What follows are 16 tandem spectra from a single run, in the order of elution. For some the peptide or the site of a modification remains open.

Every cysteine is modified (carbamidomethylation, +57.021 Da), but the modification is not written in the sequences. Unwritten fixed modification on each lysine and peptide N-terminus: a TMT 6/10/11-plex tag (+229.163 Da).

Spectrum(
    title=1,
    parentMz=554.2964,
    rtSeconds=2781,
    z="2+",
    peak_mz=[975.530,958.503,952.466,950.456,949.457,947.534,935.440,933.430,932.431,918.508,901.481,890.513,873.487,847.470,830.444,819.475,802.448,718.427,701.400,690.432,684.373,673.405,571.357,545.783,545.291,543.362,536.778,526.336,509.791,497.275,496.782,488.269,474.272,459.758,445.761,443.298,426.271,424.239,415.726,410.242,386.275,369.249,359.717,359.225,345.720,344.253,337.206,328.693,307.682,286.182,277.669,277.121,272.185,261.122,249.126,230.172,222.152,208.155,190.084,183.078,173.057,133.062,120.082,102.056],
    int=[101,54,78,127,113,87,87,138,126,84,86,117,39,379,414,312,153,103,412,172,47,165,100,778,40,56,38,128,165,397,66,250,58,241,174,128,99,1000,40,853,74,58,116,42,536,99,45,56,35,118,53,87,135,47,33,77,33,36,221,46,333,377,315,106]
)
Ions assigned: y1 at 133.062, y2 at 190.084, y3 at 261.122, b1 at 386.275, b2 at 443.298, b3 at 571.357, b4 at 718.427, b4++ at 359.717, b5 at 847.470, b5++ at 424.239, b6 at 918.508, b6++ at 459.758, b7 at 975.530, b7++ at 488.269, y2-NH3 at 173.057, b2-NH3 at 426.271, b4-NH3 at 701.400, b5-NH3 at 830.444, b5-NH3++ at 415.726, b6-NH3 at 901.481, b7-NH3 at 958.503, a3 at 543.362, a4 at 690.432, a5 at 819.475, a6 at 890.513, a7 at 947.534, parent-H2O++ at 545.291, parent-NH3++ at 545.783, FE-CO internal at 249.126, FE internal at 277.121, imm(E) at 102.056, imm(F) at 120.082, cleaved tag at 230.172
First choice: RGQFEAGN
Chance of being right: 0.99
Could also be: nothing close
Elemental formula: C44[13C]4H75N14[15N]O15 | Monoisotopic mass: 1106.5672 Da | Measured neutral mass: 1106.578 Da | Termini: one end was not made by the enzyme | Residues the ladder does not order: none

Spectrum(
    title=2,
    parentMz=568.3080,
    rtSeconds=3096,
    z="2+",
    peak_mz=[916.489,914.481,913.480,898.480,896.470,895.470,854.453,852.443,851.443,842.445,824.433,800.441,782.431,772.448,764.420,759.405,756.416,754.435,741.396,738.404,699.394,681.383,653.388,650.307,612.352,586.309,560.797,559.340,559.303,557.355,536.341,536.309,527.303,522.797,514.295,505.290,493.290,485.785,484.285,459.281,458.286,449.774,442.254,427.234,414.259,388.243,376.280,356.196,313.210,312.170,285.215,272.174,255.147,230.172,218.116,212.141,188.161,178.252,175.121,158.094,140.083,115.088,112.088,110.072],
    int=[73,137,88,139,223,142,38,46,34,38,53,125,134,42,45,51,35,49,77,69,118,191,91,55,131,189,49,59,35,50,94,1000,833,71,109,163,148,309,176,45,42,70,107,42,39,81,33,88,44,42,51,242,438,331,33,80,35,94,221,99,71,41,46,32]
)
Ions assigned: no assignments
First choice: unassigned
Measured neutral mass: 1134.601 Da

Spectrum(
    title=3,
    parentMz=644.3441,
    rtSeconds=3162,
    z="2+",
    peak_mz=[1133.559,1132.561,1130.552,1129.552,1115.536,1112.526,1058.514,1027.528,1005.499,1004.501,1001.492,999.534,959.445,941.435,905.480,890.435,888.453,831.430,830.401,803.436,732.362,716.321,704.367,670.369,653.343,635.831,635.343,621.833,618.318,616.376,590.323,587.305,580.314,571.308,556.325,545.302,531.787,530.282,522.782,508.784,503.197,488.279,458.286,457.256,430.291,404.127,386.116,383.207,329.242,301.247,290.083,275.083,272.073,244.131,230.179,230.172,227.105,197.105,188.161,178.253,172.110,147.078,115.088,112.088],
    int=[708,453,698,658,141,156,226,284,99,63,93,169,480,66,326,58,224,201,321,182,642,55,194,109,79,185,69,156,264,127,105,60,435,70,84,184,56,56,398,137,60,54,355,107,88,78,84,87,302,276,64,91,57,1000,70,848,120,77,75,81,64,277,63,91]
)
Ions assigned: y1 at 147.078, y2 at 244.131, y4 at 457.256, y5 at 556.325, y6 at 670.369, y7 at 830.401, y8 at 959.445, b1 at 329.242, b2 at 458.286, b3 at 618.318, b4 at 732.362, b5 at 831.430, b6 at 888.453, b7++ at 522.782, b8++ at 571.308, y2-NH3 at 227.105, y3-NH3 at 383.207, y6-NH3 at 653.343, y8-H2O at 941.435, b7-NH3 at 1027.528, a1 at 301.247, a2 at 430.291, a3 at 590.323, a4 at 704.367, a5 at 803.436, parent-H2O++ at 635.343, parent-NH3++ at 635.831, EC-H2O internal at 272.073, CN internal at 275.083, EC internal at 290.083, ECN-H2O internal at 386.116, ECN internal at 404.127, ECNV internal at 503.197, imm(R-NH3) at 112.088, cleaved tag at 230.172
First choice: VECNVGRPQ
Chance of being right: 0.99
Could also be: nothing close
Elemental formula: C50[13C]4H91N16[15N]O17S | Monoisotopic mass: 1286.6604 Da | Measured neutral mass: 1286.674 Da | Termini: one end was not made by the enzyme | Residues the ladder does not order: none

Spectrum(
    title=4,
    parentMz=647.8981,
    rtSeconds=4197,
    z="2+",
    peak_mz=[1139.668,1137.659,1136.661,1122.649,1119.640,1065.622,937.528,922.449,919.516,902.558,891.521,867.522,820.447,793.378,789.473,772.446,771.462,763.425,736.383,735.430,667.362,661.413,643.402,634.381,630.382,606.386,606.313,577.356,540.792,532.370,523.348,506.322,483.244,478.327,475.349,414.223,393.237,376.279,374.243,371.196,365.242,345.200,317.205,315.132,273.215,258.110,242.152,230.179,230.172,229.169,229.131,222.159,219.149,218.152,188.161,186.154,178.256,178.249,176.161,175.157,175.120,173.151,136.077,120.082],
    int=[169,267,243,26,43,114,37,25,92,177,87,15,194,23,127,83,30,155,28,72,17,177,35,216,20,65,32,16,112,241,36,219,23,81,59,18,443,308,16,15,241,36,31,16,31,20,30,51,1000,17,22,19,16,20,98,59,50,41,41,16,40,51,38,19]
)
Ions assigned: y1 at 376.279, y2 at 475.349, y3 at 532.370, y4 at 661.413, y5 at 789.473, y6 at 902.558, b1 at 393.237, b2 at 506.322, b3 at 634.381, b4 at 763.425, b5 at 820.447, b6 at 919.516, y4-H2O at 643.402, y5-H2O at 771.462, y5-NH3 at 772.446, a1 at 365.242, a2 at 478.327, a3 at 606.386, a4 at 735.430, a6 at 891.521, LQ internal at 242.152, QE internal at 258.110, QEG internal at 315.132, LQE internal at 371.196, imm(Y) at 136.077, cleaved tag at 230.172
First choice: YLQEGVK
Chance of being right: 0.99
Could also be: nothing close
Elemental formula: C54[13C]8H101N11[15N]2O16 | Monoisotopic mass: 1293.7698 Da | Measured neutral mass: 1293.782 Da | Termini: one end was not made by the enzyme | Residues the ladder does not order: none

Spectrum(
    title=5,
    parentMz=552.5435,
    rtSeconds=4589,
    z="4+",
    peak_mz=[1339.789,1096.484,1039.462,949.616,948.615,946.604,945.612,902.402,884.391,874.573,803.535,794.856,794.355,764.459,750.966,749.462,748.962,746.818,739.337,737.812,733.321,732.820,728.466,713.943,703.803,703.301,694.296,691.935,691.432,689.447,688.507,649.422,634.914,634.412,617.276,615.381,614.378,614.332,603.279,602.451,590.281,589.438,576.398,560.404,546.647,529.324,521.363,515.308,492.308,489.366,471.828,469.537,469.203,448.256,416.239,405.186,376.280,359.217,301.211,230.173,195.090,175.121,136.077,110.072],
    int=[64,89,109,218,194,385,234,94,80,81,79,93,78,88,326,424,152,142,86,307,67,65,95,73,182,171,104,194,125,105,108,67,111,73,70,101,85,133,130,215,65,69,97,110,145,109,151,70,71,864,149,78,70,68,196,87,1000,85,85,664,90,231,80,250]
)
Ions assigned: no assignments
First choice: none found
Measured neutral mass: 2206.145 Da

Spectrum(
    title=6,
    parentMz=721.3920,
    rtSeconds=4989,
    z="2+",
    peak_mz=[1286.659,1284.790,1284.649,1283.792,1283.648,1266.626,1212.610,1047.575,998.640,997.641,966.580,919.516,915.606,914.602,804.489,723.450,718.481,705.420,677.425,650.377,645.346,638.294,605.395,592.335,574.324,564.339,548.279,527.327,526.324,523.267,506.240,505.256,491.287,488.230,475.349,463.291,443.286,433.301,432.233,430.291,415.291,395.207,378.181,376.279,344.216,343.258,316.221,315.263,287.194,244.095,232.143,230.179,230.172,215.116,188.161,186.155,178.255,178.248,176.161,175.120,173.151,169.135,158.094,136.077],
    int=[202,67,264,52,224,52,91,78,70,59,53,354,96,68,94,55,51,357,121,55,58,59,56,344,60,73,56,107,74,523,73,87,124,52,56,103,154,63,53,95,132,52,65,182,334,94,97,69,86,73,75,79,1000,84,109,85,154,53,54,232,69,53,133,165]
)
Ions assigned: y1 at 175.120, y2 at 232.143, y3 at 395.207, y4 at 523.267, y5 at 638.294, b1 at 287.194, b2 at 344.216, b3 at 491.287, b4 at 592.335, b5 at 705.420, b6 at 804.489, b7 at 919.516, b8 at 1047.575, y1-NH3 at 158.094, y2-NH3 at 215.116, y3-NH3 at 378.181, y4-H2O at 505.256, y4-NH3 at 506.240, b4-H2O at 574.324, a2 at 316.221, a3 at 463.291, a4 at 564.339, a5 at 677.425, DQ internal at 244.095, imm(Y) at 136.077, cleaved tag at 230.172
First choice: GGFTIVDQYGR
Chance of being right: 0.99
Could also be: nothing close
Elemental formula: C62[13C]4H101N16[15N]O19 | Monoisotopic mass: 1440.7564 Da | Measured neutral mass: 1440.769 Da | Termini: one end was not made by the enzyme | Residues the ladder does not order: none

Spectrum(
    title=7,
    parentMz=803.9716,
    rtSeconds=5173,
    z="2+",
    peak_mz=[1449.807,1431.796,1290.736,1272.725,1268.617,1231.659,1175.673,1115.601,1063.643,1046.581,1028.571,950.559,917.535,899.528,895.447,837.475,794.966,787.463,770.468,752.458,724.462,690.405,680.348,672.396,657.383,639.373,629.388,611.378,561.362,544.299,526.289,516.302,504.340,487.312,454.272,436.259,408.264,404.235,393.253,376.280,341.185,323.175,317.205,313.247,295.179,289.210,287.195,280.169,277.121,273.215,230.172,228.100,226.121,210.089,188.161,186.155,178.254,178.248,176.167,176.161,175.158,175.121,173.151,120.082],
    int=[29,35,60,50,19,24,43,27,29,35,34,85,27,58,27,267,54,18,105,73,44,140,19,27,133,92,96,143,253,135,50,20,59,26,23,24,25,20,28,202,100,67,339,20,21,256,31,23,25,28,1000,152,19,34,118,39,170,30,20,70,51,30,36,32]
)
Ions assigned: y1 at 376.280, y2 at 504.340, y3 at 561.362, y4 at 690.405, y5 at 837.475, y6 at 950.559, y7 at 1063.643, y9 at 1290.736, b1 at 317.205, b3 at 544.299, b4 at 657.383, b5 at 770.468, b6 at 917.535, b7 at 1046.581, b9 at 1231.659, y2-NH3 at 487.312, y4-H2O at 672.396, y9-H2O at 1272.725, b3-H2O at 526.289, b4-H2O at 639.373, b5-H2O at 752.458, b6-H2O at 899.528, b7-H2O at 1028.571, a1 at 289.210, a3 at 516.302, a4 at 629.388, parent-H2O++ at 794.966, P[Oxidation]N internal at 228.100, FE internal at 277.121, P[Oxidation]NL internal at 341.185, P[Oxidation]NLI internal at 454.272, imm(F) at 120.082, cleaved tag at 230.172
First choice: SP[Oxidation]NLIFEGQK
Chance of being right: 0.75
Could also be: nothing close
Measured neutral mass: 1605.929 Da

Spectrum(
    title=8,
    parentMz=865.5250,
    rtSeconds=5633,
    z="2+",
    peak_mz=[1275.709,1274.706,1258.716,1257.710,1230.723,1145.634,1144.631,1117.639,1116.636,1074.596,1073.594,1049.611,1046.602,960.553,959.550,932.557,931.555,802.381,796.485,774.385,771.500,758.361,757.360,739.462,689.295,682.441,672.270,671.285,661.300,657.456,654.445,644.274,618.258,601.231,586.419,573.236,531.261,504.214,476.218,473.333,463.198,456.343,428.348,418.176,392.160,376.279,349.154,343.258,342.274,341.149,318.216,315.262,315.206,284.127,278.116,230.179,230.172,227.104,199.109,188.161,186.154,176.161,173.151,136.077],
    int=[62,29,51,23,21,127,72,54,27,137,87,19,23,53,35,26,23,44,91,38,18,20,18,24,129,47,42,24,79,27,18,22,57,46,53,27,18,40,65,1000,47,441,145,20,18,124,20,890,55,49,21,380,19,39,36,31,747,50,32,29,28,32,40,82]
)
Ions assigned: y1 at 376.279, y2 at 473.333, y3 at 586.419, y4 at 657.456, y5 at 771.500, y10 at 1274.706, b1 at 343.258, b2 at 456.343, b4 at 682.441, b5 at 739.462, b6 at 796.485, b7 at 959.550, b8 at 1073.594, b9 at 1144.631, b10 at 1257.710, a1 at 315.262, a2 at 428.348, a4 at 654.445, a7 at 931.555, a9 at 1116.636, PE-CO internal at 199.109, PE internal at 227.104, YN internal at 278.116, PEG internal at 284.127, PEGG internal at 341.149, YNA internal at 349.154, GGYN internal at 392.160, PEGGY internal at 504.214, PEGGYN internal at 618.258, imm(Y) at 136.077, cleaved tag at 230.172, a7 M+1 at 932.557
First choice: LIPEGGYNAIPK
Chance of being right: 0.99
Could also be: nothing close
Elemental formula: C75[13C]8H134N16[15N]2O21 | Monoisotopic mass: 1729.0180 Da | Measured neutral mass: 1729.035 Da | Termini: one end was not made by the enzyme | Residues the ladder does not order: P3-E4

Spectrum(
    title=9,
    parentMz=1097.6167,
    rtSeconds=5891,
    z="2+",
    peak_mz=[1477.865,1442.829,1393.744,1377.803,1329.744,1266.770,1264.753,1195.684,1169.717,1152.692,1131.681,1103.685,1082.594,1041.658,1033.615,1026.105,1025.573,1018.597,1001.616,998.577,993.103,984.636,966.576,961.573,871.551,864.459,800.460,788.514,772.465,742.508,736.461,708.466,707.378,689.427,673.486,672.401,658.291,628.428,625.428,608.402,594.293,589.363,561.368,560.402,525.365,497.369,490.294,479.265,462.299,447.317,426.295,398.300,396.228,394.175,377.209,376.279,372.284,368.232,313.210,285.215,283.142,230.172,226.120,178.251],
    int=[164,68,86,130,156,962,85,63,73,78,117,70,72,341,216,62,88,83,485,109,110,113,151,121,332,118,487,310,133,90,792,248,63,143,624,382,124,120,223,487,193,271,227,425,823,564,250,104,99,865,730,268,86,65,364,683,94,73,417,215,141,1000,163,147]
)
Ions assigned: y1 at 376.279, y2 at 447.317, y3 at 560.402, y4 at 673.486, y5 at 788.514, y11 at 1442.829, cleaved tag at 230.172
First choice: M[Dioxidation]LVM[Oxidation]QPQGLMDIIAK
Chance of being right: 0.15
Could also be: MLVM[Dioxidation]QPQGLM[Oxidation]DIIAK (0.15); M[Dioxidation]LVMQPQGLM[Oxidation]DIIAK (0.10)
The fragments leave the site open.
Measured neutral mass: 2193.219 Da

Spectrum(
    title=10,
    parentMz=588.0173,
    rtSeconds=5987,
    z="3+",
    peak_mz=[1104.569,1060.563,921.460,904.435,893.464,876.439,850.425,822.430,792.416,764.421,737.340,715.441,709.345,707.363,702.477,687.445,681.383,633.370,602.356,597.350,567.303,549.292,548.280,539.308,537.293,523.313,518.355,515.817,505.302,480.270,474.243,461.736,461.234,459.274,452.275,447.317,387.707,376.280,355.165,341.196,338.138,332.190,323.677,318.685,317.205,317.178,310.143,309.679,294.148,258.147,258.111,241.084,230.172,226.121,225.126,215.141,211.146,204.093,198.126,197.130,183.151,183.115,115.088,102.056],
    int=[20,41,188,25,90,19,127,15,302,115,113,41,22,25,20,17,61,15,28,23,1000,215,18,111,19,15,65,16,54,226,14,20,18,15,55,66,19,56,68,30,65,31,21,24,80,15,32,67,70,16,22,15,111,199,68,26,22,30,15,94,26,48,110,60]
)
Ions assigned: y1 at 376.280, y2 at 447.317, y3 at 518.355, y5 at 702.477, b5 at 737.340, b6 at 850.425, b8 at 1060.563, a5 at 709.345, a6 at 822.430, imm(E) at 102.056, cleaved tag at 230.172
First choice: AM[Dioxidation]SGELPLLAAAK
Chance of being right: 0.40
Could also be: nothing close
Measured neutral mass: 1761.030 Da

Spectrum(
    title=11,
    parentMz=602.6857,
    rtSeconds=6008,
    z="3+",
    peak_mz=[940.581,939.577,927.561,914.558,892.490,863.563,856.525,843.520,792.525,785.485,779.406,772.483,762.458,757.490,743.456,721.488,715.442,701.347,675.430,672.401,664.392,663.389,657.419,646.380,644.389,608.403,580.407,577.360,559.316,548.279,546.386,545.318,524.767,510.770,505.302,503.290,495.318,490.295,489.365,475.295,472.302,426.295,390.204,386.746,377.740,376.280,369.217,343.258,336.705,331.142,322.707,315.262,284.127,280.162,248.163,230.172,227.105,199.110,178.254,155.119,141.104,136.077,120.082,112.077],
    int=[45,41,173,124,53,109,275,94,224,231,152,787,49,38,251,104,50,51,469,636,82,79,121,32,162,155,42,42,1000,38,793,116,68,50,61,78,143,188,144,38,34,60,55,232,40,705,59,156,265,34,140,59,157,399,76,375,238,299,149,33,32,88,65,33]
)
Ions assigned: y1 at 376.280, y2 at 489.365, y3 at 546.386, y4 at 675.430, y5 at 772.483, y5++ at 386.746, y6 at 843.520, y7 at 914.558, b1 at 343.258, b4 at 779.406, b5 at 892.490, y4-H2O at 657.419, y5-H2O++ at 377.740, a1 at 315.262, PEG internal at 284.127, cleaved tag at 230.172
First choice: LM[Dioxidation]CLIAAPEGIK
Chance of being right: 0.90
Could also be: nothing close
Elemental formula: C74[13C]8H142N16[15N]2O22S2 | Monoisotopic mass: 1805.0197 Da | Measured neutral mass: 1805.035 Da | Residues the ladder does not order: M2-L4

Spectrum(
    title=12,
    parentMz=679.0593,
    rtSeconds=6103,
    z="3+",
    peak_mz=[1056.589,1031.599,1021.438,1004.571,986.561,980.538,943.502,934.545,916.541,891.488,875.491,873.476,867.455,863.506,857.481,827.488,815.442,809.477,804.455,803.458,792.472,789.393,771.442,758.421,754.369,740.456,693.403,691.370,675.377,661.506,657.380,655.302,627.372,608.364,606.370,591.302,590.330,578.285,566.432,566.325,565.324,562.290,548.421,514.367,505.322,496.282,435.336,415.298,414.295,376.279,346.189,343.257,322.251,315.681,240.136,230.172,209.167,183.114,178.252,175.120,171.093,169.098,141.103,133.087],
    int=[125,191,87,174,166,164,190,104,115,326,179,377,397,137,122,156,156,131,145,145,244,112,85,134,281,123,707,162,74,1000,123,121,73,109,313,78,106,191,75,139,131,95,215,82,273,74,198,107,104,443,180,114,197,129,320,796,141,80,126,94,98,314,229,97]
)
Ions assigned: y1 at 376.279, y2 at 505.322, y3 at 606.370, y4 at 693.403, y5 at 792.472, y6 at 863.506, y7 at 934.545, y8 at 1031.599, b3 at 578.285, b4 at 691.370, b5 at 804.455, b6 at 891.488, b7 at 1004.571, y7-H2O at 916.541, b6-H2O at 873.476, b7-H2O at 986.561, PAA internal at 240.136, cleaved tag at 230.172
First choice: AM[Dioxidation]NLLSLPAAVSTEK
Chance of being right: 0.90
Could also be: nothing close
Elemental formula: C83[13C]8H157N19[15N]2O28S | Monoisotopic mass: 2034.1437 Da | Measured neutral mass: 2034.156 Da | Residues the ladder does not order: A1-N3

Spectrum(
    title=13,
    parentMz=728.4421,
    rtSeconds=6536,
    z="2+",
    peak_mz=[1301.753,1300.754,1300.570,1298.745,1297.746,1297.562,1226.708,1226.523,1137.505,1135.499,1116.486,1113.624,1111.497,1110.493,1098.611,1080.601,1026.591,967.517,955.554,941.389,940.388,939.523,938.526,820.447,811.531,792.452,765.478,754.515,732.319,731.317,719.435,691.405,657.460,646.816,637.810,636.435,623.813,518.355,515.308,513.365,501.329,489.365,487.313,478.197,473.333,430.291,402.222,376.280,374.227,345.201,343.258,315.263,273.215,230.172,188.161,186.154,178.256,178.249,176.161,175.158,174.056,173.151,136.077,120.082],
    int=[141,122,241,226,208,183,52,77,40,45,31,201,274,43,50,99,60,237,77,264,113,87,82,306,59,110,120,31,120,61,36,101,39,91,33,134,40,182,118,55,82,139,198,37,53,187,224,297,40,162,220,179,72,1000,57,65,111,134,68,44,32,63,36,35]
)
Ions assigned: y1 at 376.280, y2 at 489.365, y3 at 636.435, y4 at 765.478, y5 at 955.554, y6 at 1026.591, y7 at 1113.624, b1 at 343.258, b2 at 430.291, b3 at 501.329, b4 at 691.405, b5 at 820.447, b6 at 967.517, b7 at 1080.601, y5-NH3 at 938.526, a1 at 315.263, a3 at 473.333, a5 at 792.452, a6 at 939.523, parent-H2O++ at 719.435, SAW[Trp->Kynurenin]E internal at 478.197, imm(F) at 120.082, cleaved tag at 230.172
First choice: LSAW[Trp->Kynurenin]EFLK
Chance of being right: 0.90
Could also be: nothing close
Elemental formula: C64[13C]8H112N12[15N]2O17 | Monoisotopic mass: 1454.8539 Da | Measured neutral mass: 1454.870 Da | Residues the ladder does not order: none

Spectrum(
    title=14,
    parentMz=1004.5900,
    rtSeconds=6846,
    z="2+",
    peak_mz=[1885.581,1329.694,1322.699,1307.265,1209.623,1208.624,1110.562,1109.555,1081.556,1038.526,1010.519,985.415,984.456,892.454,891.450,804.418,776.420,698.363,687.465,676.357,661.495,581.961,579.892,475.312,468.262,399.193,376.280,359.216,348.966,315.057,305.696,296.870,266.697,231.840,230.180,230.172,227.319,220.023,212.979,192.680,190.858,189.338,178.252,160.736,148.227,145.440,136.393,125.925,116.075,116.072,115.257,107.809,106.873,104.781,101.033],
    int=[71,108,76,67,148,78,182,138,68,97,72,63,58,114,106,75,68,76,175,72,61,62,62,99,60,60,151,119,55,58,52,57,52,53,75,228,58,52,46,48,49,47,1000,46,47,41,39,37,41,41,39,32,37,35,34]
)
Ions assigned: y1 at 376.280, y4 at 687.465, b1 at 359.216, b3 at 676.357, b4 at 804.418, b5 at 891.450, b6 at 1038.526, b7 at 1109.555, b8 at 1208.624, a4 at 776.420, a6 at 1010.519, a7 at 1081.556, cleaved tag at 230.172, b5 M+1 at 892.454, b7 M+1 at 1110.562
First choice: EVW[Dioxidation]QSFAVLPTIK
Chance of being right: 0.90
Could also be: nothing close
Elemental formula: C89[13C]8H152N18[15N]2O25 | Monoisotopic mass: 2007.1447 Da | Measured neutral mass: 2007.165 Da | Residues the ladder does not order: V2-W3, P10-I12

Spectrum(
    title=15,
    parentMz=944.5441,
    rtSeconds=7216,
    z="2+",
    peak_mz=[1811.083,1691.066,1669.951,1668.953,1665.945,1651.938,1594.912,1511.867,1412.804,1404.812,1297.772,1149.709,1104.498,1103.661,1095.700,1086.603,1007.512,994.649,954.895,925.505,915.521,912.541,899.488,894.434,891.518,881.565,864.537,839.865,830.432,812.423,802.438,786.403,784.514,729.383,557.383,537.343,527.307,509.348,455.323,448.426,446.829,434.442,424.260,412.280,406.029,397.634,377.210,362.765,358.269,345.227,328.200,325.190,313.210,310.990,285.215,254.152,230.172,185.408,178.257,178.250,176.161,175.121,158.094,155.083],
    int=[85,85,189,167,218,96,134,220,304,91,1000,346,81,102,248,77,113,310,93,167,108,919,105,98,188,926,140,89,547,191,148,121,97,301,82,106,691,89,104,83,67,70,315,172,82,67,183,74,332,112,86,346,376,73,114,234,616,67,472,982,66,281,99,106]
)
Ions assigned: y1 at 175.121, y3 at 345.227, y5 at 557.383, y8 at 784.514, y9 at 881.565, y10 at 994.649, y11 at 1095.700, y12 at 1297.772, y13 at 1412.804, y14 at 1511.867, b1 at 377.210, b5 at 894.434, b6 at 1007.512, y1-NH3 at 158.094, y3-NH3 at 328.200, y9-NH3 at 864.537, b2-CH4SO at 412.280, b3-CH4SO at 527.307, b4-CH4SO at 729.383, b5-CH4SO at 830.432, parent-CH4SO++ at 912.541, PGV internal at 254.152, PGVA internal at 325.190, PGVAV internal at 424.260, PGVAVI internal at 537.343, cleaved tag at 230.172
First choice: M[Oxidation]VDW[Oxidation]TIPGVAVILGR
Chance of being right: 0.90
Could also be: nothing close
Elemental formula: C83[13C]4H143N20[15N]O23S | Monoisotopic mass: 1887.0491 Da | Measured neutral mass: 1887.074 Da | Residues the ladder does not order: G8-A10, V11-I12, L13-G14

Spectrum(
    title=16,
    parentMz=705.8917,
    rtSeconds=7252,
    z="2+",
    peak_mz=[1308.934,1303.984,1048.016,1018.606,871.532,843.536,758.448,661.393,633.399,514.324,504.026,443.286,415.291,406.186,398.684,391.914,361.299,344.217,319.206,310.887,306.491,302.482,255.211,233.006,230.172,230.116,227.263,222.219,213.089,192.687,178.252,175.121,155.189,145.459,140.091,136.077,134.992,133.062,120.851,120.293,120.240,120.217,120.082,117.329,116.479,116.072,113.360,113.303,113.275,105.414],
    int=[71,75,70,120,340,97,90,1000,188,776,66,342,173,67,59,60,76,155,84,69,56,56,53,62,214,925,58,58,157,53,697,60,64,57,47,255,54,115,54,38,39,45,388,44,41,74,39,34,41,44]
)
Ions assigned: y1 at 133.062, y2 at 230.116, b1 at 344.217, b2 at 443.286, b3 at 514.324, b4 at 661.393, b5 at 758.448, b6 at 871.532, b7 at 1018.606, y2-NH3 at 213.089, a2 at 415.291, a4 at 633.399, a6 at 843.536, imm(F) at 120.082, imm(Y) at 136.077, cleaved tag at 230.172
First choice: NVAFPIFYPN
Chance of being right: 0.99
Could also be: nothing close
Elemental formula: C67[13C]4H100N13[15N]O16 | Monoisotopic mass: 1409.7546 Da | Measured neutral mass: 1409.769 Da | Termini: one end was not made by the enzyme | Residues the ladder does not order: none

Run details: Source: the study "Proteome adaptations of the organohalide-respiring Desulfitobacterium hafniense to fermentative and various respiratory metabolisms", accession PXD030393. This sample is of Desulfitobacterium hafniense DCB-2 origin. Sample conditions: strain: DCB-2; material: cells; extract: OFF-Gel peptide fraction; fraction: 07. The protein sample was treated with trypsin for digestion. Spectra were acquired by HCD fragmentation; the instrument was Orbitrap Fusion Lumos.